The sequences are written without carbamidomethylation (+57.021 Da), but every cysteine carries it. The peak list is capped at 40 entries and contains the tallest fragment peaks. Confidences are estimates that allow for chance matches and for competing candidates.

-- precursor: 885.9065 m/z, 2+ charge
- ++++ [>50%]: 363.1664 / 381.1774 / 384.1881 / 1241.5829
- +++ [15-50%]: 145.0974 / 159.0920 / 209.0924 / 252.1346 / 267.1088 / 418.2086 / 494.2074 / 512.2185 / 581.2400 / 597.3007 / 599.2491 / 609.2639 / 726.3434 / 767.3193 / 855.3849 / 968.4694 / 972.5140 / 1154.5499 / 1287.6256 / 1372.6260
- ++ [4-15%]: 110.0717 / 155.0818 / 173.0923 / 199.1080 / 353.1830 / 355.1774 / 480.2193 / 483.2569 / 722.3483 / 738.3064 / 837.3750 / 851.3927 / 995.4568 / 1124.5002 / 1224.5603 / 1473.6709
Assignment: EPATMSWLEENVHEV (very high, 99%)
Residues whose order the peaks leave open: E1-A3, H13-V15
Assigned peaks: b4-H2O (381.18), y3 (384.19), y10 (1241.58), y8 (968.47), y7 (855.38), y9 (1154.55), int. AT-CO (145.10), b5-H2O (512.22), y6 (726.34), b6-H2O (599.25), int. HE (267.11), immonium W (159.09), y11 (1372.63), y5 (597.30), b2-H2O (209.09), immonium H (110.07), int. AT-H2O (155.08), int. AT (173.09), y7-H2O (837.38), y4 (483.26), a2 (199.11), y10-NH3 (1224.56), y12 (1473.67), int. ENVH (480.22)

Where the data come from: The sample comes from Homo sapiens. Fragmentation technique: HCD.